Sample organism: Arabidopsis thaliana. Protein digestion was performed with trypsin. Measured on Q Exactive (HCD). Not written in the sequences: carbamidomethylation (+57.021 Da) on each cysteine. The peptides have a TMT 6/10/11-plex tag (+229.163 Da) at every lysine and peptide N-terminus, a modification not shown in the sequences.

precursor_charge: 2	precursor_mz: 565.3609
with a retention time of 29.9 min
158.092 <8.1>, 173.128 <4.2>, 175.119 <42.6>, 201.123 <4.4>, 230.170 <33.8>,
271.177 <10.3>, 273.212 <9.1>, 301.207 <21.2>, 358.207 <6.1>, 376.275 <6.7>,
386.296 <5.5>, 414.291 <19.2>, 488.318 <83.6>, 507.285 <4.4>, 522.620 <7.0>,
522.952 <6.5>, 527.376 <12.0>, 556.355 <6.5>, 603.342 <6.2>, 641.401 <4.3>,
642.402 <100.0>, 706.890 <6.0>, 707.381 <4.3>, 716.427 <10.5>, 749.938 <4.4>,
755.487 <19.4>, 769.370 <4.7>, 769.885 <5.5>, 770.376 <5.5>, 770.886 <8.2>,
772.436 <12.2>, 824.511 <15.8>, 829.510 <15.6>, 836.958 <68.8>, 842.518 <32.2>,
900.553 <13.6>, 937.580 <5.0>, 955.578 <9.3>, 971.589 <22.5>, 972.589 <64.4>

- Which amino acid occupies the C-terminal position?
  Residue: arginine (R).

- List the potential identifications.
    AILN[Deamidated]LSLR, probability 99%

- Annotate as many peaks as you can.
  [(642.402, "b4"), (488.318, "y4"), (175.119, "y1"), (230.170, "intact tag"), (842.518, "b6"), (301.207, "b1"), (755.487, "b5"), (414.291, "b2"), (824.511, "b6-H2O"), (829.510, "y7"), (527.376, "b3"), (716.427, "y6"), (271.177, "y2-NH3"), (273.212, "a1"), (158.092, "y1-NH3"), (556.355, "parent-H2O++"), (603.342, "y5"), (358.207, "y3-NH3"), (386.296, "a2"), (201.123, "internal LS"), (173.128, "internal LS-CO")]